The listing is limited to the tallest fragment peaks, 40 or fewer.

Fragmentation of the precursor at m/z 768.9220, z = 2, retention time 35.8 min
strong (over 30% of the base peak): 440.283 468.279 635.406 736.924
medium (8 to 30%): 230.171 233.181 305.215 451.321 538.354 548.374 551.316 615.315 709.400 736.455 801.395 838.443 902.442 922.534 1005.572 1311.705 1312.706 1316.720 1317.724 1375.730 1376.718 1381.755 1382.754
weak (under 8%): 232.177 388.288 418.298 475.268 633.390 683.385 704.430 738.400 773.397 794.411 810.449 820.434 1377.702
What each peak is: 451.321 (y1+), 538.354 (y2+), 635.406 (y3+), 736.455 (y4+), 922.534 (y5+), 468.279 (b1+), 615.315 (b2+), 801.395 (b3+), 902.442 (b4+), 1005.572 (y6-CH4SO+), 551.316 (b2-CH4SO+), 838.443 (b4-CH4SO+), 440.283 (a1+), 773.397 (a3+), 736.924 (precursor-CH4SO++), 305.215 (cleaved tag)
Top hit: [+304.2071]-YM[+15.9949]WTPSK[+304.2071]
How sure: 99%
Modified residues: a TMTpro tag on the N-terminus, oxidation on M2 and a TMTpro tag on K7
Formula: C59[13C]14H111N11[15N]4O18S
Calculated mass: 1535.8303 Da
Error: -0.6 ppm
From protein: PHD finger protein 3 (PHF3, Q92576)
Location: 712-718
Precursor neutral mass: 1535.829 Da

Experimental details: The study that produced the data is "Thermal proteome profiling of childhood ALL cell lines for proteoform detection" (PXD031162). Organism(s): Homo sapiens. Sample conditions: material: cells; health: childhood B cell precursor acute lymphoblastic leukemia; extract: soluble protein after heat treatment; fraction: 56. Enzymatic digestion was performed using trypsin. Run on Q Exactive HF, fragmented with HCD.